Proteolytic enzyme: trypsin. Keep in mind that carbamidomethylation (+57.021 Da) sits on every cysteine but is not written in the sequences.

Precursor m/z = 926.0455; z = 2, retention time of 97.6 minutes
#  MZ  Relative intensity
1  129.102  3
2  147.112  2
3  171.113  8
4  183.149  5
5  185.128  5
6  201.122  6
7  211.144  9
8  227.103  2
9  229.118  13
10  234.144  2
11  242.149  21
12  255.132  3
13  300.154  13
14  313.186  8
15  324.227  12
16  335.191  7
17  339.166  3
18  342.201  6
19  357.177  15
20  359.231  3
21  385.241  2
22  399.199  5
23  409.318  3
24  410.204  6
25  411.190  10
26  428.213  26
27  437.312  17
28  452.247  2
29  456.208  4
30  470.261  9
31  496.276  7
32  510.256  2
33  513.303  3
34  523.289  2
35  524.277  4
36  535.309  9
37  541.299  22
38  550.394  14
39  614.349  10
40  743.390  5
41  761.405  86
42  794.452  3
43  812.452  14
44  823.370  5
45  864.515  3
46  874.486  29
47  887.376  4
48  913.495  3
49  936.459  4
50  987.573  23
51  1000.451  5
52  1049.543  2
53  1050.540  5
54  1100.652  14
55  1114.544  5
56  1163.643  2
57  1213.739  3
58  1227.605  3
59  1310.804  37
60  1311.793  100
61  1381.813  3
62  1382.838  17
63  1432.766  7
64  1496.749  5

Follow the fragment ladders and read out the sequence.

Precursor neutral mass is 1850.076 Da (m/z 926.0455, charge state 2+).

We read the y series from the C-terminus, starting from water plus a proton (19.018):
y1 147.112: +128.094 = K
y2 234.144: +87.032 = S
y3 335.191: +101.047 = T
y5 535.309: +200.118 = possibly L/I + S, or T + V (order not shown)
y7 761.405: +226.096 = possibly E + P (order not shown)
y8 874.486: +113.081 = L/I
y9 987.573: +113.087 = L/I
y10 1100.652: +113.079 = L/I
y11 1213.739: +113.087 = L/I
y12 1310.804: +97.065 = P
Step from the last y ion to MH+: 540.28 = an unassigned stretch

b series, N-terminal end first, starting from the mass of a proton (1.007):
b2 229.118: +228.111 = possibly D + L/I, or E + V, or M + P (order not shown)
b3 342.201: +113.083 = L/I
b4 470.261: +128.060 = Q
b5 541.299: +71.038 = A
b(n) 864.515: +323.216 = an unassigned stretch

Partial sequence: [gap 228.111]LQAPLLLL[gap 226.096][gap 200.118]TSK. L stands for leucine or isoleucine, which have the same mass.

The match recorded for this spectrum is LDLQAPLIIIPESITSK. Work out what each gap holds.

228.111: LD, 228.111 by calculation
226.096: PE, 226.095 by calculation
200.118: SI, 200.116 by calculation
Calculated mass 1850.076 Da; observed 1850.076 Da.

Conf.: 99%
Assigned peaks:
ion	m/z
y1-H2O	129.102
y1	147.112
internal PL-CO	183.149
a2	201.122
internal PL	211.144
internal PE	227.103
b2	229.118
y2	234.144
internal LQ	242.149
internal LQA	313.186
internal PLI	324.227
y3	335.191
b3	342.201
internal DLQ	357.177
internal DLQA	428.213
internal PLII	437.312
b4-H2O	452.247
b4	470.261
a5	513.303
b5-H2O	523.289
b5-NH3	524.277
y5	535.309
b5	541.299
internal PLIII	550.394
y7-H2O	743.390
y7	761.405
b8	864.515
y8	874.486
y9	987.573
y10	1100.652
y11	1213.739
y12	1310.804
y13	1381.813